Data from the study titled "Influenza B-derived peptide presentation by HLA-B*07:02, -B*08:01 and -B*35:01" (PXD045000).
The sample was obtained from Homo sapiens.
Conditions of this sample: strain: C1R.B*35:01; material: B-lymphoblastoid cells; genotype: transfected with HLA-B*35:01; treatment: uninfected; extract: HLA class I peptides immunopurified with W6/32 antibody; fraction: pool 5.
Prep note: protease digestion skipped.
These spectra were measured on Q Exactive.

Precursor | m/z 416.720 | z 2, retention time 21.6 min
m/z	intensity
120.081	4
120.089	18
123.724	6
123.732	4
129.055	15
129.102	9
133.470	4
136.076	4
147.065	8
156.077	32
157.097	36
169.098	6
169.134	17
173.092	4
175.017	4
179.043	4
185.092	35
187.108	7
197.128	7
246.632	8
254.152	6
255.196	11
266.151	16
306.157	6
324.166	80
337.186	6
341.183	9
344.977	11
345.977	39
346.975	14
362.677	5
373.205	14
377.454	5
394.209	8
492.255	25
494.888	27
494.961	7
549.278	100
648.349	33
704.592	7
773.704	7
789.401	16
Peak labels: 156.077 [y1], 324.166 [y3], 492.255 [y5], 246.632 [y5(2+)], 549.278 [y6], 648.349 [y7], 373.205 [y8(2+)], 185.092 [b2], 341.183 [b4], 306.157 [y3-18], 266.151 [b3-18], 157.097 [a2], 169.098 [internal-PA], 169.134 [internal-PV-28], 197.128 [internal-PV], 254.152 [internal-PVG], 337.186 [internal-PAPA]
Best hit: SPVGPAPAH [0.99]
Calculated monoisotopic mass: 831.4239 Da
Bond coverage: 6 of 8
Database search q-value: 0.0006
Species: Homo sapiens
Precursor neutral mass: 831.425 Da